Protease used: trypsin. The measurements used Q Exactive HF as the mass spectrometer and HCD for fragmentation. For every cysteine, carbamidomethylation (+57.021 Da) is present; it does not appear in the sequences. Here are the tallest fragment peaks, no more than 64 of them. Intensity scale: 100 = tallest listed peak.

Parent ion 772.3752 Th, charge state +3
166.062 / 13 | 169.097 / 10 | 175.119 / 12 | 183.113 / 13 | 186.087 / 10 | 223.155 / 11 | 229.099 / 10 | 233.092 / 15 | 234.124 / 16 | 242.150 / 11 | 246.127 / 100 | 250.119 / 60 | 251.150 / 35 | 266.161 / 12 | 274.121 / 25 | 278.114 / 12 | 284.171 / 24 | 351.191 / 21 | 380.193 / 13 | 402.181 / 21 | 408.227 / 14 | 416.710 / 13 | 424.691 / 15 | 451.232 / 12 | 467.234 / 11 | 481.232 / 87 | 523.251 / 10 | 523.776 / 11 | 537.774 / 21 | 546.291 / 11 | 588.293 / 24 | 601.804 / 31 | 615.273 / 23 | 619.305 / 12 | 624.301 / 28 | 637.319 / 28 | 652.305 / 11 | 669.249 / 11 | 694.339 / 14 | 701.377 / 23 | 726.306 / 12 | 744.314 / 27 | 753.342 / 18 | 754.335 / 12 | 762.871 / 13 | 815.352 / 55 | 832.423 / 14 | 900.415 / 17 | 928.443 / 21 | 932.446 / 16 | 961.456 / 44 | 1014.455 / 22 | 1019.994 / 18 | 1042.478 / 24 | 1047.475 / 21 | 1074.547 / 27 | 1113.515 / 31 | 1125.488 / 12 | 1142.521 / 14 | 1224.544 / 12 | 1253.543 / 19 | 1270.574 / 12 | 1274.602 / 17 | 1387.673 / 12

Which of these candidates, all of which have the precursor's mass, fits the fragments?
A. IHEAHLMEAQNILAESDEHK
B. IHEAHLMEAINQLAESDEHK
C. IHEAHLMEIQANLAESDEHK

(C)

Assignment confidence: 0.99
Peak labels: b8++ at 481.232, y7 at 815.352, b8 at 961.456, b2 at 251.150, b10++ at 601.804, y10 at 1113.515, b11++ at 637.319, y6 at 744.314, b9 at 1074.547, b5 at 588.293, y2 at 284.171, y9 at 1042.478, y5 at 615.273, b6 at 701.377, b9++ at 537.774, b6++ at 351.191, y8 at 928.443, b12++ at 694.339, b7 at 832.423, b3 at 380.193, b7++ at 416.710, b4 at 451.232, b12 at 1387.673, y2-H2O at 266.161, y11-NH3 at 1224.544, y6-H2O at 726.306, int IQ at 242.150, a2 at 223.155, int AN at 186.087